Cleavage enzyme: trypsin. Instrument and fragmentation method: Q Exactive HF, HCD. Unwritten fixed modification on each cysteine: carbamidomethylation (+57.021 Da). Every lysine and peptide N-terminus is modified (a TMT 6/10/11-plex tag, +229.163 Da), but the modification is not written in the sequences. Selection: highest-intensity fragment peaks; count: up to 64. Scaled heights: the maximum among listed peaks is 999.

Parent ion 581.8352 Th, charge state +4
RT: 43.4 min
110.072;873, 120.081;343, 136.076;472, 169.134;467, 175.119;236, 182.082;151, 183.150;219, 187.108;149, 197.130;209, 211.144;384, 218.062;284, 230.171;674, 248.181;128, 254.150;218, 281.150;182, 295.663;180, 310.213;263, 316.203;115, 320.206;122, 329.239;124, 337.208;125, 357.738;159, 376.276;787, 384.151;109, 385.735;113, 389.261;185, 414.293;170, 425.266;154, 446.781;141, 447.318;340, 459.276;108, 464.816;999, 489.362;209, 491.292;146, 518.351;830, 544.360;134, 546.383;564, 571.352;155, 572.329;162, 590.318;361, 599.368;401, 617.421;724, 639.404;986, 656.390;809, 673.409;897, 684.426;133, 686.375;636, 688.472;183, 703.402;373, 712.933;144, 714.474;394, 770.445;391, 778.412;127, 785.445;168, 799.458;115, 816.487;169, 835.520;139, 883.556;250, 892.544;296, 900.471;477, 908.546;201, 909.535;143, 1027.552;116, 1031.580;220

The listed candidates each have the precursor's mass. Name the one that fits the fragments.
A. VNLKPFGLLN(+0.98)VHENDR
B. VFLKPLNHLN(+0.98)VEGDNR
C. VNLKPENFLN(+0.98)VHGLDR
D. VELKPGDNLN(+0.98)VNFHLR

VELKPGDNLN(+0.98)VNFHLR (D).

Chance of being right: 0.99
Matched peaks: 110.072 [imm(H)], 120.081 [imm(F)], 175.119 [y(1)], 230.171 [whole tag], 329.239 [b(1)], 384.151 [int(PGDN)], 425.266 [y(3)], 464.816 [b(4)++], 572.329 [y(4)], 599.368 [b(7)++], 656.390 [b(8)++], 686.375 [y(5)], 712.933 [b(9)++], 770.445 [b(10)++], 785.445 [y(6)], 900.471 [y(7)]